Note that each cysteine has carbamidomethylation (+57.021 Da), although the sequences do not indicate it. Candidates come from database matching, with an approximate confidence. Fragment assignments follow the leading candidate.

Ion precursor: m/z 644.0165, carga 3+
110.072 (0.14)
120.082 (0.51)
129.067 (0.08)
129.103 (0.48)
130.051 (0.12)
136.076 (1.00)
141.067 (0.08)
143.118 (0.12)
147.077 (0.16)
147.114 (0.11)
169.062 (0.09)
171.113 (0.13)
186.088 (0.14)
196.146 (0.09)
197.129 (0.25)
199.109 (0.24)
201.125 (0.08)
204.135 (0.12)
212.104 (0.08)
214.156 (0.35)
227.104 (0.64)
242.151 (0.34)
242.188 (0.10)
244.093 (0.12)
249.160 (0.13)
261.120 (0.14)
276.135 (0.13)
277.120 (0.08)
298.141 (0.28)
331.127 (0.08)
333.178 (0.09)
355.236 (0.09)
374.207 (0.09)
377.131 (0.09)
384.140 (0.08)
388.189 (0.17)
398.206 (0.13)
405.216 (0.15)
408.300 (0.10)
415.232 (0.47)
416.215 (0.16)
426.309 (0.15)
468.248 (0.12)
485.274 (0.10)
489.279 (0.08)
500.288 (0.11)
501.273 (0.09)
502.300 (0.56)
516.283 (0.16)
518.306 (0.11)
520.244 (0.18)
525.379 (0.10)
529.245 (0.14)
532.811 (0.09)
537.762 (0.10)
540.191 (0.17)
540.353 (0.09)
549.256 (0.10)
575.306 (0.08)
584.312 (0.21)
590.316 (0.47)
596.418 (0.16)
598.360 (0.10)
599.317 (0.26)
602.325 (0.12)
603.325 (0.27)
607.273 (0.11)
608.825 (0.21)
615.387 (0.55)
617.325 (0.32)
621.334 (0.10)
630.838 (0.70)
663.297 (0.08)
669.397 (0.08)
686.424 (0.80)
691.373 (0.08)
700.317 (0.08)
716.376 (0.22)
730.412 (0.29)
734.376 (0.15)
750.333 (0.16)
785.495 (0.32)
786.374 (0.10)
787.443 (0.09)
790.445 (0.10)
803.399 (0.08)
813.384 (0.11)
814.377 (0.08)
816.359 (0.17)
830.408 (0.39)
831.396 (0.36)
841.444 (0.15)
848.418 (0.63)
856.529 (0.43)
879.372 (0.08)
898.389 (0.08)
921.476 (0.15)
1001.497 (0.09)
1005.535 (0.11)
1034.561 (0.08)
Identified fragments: 129.067 [y1-H2O], 130.051 [y1-NH3], 136.076 [immonium Y], 143.118 [int AV-CO], 147.077 [y1], 171.113 [int AV], 199.109 [int PE-CO], 212.104 [int NP], 214.156 [a2], 227.104 [int PE], 242.151 [b2], 242.188 [int IK], 244.093 [y2-NH3], 261.120 [y2], 298.141 [int PEA], 331.127 [int TDN], 355.236 [int AVAI], 374.207 [y3], 388.189 [b3-NH3], 405.216 [b3], 426.309 [int AIKL], 468.248 [int PEAVA], 485.274 [y4-NH3], 500.288 [b4-H2O], 501.273 [b4-NH3], 502.300 [y4], 518.306 [b4], 532.811 [y10-H2O²⁺], 598.360 [y5-NH3], 602.325 [b5-NH3], 615.387 [y5], 669.397 [y6-NH3], 686.424 [y6], 734.376 [b6], 785.495 [y7], 830.408 [b7-H2O], 831.396 [b7-NH3], 848.418 [b7], 856.529 [y8]
Proposed sequence: QIYLTDNPEAVAIKLNQ [99%]
PTMs: none
Formula: C86H140N22O28
Intensity explained: 49%
Bonds covered: 13 of 16
Source protein: DCC-interacting protein 13-beta (APPL2, Q8NEU8)
Residues: 376-392
Species: Homo sapiens

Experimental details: The analysed material came from Homo sapiens. Fragmentation = HCD.